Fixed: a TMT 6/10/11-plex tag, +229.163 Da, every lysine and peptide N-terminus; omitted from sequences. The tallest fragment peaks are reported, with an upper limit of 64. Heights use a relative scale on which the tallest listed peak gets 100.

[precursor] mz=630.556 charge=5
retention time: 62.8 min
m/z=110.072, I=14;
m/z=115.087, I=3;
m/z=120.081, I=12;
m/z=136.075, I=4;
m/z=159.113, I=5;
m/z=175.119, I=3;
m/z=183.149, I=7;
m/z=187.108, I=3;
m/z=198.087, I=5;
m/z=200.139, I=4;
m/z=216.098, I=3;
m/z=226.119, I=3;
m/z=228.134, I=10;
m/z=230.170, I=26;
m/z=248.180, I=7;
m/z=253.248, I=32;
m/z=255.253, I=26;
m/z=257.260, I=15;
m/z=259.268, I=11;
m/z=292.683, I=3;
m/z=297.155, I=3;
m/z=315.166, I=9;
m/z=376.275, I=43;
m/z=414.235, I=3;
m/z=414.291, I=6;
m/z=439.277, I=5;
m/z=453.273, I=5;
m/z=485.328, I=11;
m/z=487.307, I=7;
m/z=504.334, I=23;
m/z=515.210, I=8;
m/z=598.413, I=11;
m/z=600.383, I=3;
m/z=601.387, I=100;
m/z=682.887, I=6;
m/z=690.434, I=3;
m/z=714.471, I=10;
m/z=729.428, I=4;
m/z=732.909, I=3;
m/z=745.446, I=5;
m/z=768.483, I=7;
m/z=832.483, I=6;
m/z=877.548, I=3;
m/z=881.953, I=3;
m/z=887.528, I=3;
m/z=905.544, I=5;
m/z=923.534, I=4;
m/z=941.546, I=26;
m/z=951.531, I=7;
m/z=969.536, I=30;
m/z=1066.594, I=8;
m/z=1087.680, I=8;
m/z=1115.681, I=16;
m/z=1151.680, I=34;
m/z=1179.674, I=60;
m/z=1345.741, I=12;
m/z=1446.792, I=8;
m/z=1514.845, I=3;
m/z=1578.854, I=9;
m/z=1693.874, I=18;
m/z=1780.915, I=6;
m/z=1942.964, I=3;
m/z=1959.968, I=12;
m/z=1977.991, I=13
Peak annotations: 376.275 -> y1 +K, 504.334 -> y2 +Q, 601.387 -> y3 +P, 714.471 -> y4 +L, 414.291 -> b2 +AI, 485.328 -> b3 +A, 598.413 -> b4 +I, 745.446 -> b5 +M[Oxidation], 832.483 -> b6 +S, 969.536 -> b7 +H, 1066.594 -> b8 +P, 1179.674 -> b9 +I, 732.909 -> b12++ +PST, 1578.854 -> b13 +N, 1693.874 -> b14 +D, 1780.915 -> b15 +S, 487.307 -> y2-NH3, 292.683 -> y3-NH3++, 768.483 -> b6-CH4SO, 905.544 -> b7-CH4SO, 951.531 -> b7-H2O, 1115.681 -> b9-CH4SO, 1345.741 -> b11-H2O, 1446.792 -> b12-H2O, 1514.845 -> b13-CH4SO, 881.953 -> b15-H2O++, 1977.991 -> b17-H2O, 941.546 -> a7, 1151.680 -> a9, 159.113 -> int(SV-CO), 187.108 -> int(SV), 198.087 -> int(TN-H2O), 200.139 -> int(VQ-CO), 216.098 -> int(TN), 226.119 -> int(PQ), 228.134 -> int(VQ), 297.155 -> int(QSV-H2O), 315.166 -> int(QSV), 414.235 -> int(SVQV), 515.210 -> int(PSTND), 110.072 -> imm(H), 230.170 -> whole tag
What it could be:
1. AIAIM[Oxidation]SHPIPSTNDSQSVQVILPQK	0.99
Modifications: oxidation on M5
Calculated monoisotopic mass: 3147.7368 Da
Intensity explained: 77%
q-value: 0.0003

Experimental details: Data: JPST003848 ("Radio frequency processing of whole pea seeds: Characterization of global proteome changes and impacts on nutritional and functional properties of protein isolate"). The sample was prepared from Lathyrus oleraceus subsp. oleraceus. Experimental condition: material: seed protein isolate. The proteins underwent trypsin digestion. Acquired on Q Exactive.